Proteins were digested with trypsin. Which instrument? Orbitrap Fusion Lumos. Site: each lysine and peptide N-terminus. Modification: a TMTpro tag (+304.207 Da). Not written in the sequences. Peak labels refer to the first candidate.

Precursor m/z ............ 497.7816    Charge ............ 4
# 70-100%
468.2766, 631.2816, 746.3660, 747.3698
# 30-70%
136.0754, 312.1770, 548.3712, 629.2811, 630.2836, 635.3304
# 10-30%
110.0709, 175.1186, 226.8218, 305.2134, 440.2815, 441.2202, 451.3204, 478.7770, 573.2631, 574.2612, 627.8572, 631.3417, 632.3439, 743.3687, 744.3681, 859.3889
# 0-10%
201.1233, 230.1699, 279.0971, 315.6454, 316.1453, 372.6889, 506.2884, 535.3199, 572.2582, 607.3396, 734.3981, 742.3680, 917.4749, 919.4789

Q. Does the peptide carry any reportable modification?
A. Reportable modification: yes; deamidation on N11.

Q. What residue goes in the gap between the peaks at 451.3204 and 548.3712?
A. That is a gap of 97.0508, so it matches proline (P) (residue mass 97.0528).

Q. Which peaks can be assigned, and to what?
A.
635.3304	b4
548.3712	y2
305.2134	cleaved tag
627.8572	y9(2+)
110.0709	imm(H)
451.3204	y1
478.7770	y6(2+)
607.3396	a4
506.2884	b3
535.3199	y7(2+)
919.4789	b7
734.3981	b5

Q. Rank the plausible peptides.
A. GGSEVGQLVGN(+0.98)HPK
Confidence in the match: fairly high

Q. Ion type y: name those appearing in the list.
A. y1, y2, y6, y7 and y9.

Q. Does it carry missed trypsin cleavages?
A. There are none.

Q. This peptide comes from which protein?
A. Thioredoxin (B9G79_06925, A0A1Z3N778), residues 84 to 97 (shared; other genes: 1).